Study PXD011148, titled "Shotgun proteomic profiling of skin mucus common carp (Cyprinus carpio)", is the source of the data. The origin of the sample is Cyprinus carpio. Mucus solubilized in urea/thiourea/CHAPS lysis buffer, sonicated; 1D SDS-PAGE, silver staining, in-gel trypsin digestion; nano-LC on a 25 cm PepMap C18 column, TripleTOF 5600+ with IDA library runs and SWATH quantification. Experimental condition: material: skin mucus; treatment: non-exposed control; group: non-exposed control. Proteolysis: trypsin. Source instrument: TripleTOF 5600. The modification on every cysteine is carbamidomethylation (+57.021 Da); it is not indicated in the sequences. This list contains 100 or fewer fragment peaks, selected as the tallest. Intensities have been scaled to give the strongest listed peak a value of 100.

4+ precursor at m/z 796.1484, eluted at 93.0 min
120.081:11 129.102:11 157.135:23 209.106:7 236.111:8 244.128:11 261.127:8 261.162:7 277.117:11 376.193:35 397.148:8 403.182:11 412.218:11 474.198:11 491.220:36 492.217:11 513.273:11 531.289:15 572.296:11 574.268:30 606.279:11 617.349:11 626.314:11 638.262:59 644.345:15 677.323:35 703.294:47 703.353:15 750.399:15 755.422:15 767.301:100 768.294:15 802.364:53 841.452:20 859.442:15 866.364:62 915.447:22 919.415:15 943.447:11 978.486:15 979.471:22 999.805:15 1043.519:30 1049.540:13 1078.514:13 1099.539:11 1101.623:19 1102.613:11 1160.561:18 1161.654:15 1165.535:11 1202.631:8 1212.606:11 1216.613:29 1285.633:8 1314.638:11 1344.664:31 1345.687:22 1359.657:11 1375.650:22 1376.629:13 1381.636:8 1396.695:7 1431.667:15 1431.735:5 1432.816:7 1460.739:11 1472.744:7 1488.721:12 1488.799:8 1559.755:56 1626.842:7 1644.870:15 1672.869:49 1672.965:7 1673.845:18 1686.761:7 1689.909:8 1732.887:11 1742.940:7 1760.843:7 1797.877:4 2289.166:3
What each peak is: 767.30 y6+, 866.36 y7+, 638.26 y5+, 1559.76 b13+, 802.36 y7-CH4SO+, 1672.87 b14+, 491.22 y4+, 376.19 y3+, 1344.66 b11+, 574.27 y10-H2O++, 1043.52 b18-H2O++, 1216.61 b10+, 157.14 a2+, 915.45 y8-CH4SO+, 979.47 y8+, 999.81 y25+++, 1078.51 y9+, 244.13 KD internal, 1460.74 b25++, 120.08 F immonium, 277.12 FE internal, 403.18 DTSV internal, 474.20 y4-NH3+, 513.27 RDLQ internal, 1165.54 y10+, 1732.89 y15-H2O+, 1381.64 y12+, 261.16 IF internal, 1431.74 b12+
Top candidate: AIFEEELRDLQSQIKDTSVIVEM[Oxidation]DNSR (prob. 0.99)
Modifications: oxidation on M23 | Calculated mass: 3180.5609 Da | Precursor mass error: +1.1 ppm | Matched intensity: 53% | Residues whose order the peaks leave open: A1-I2, F3-L10, D16-T17, S26-R27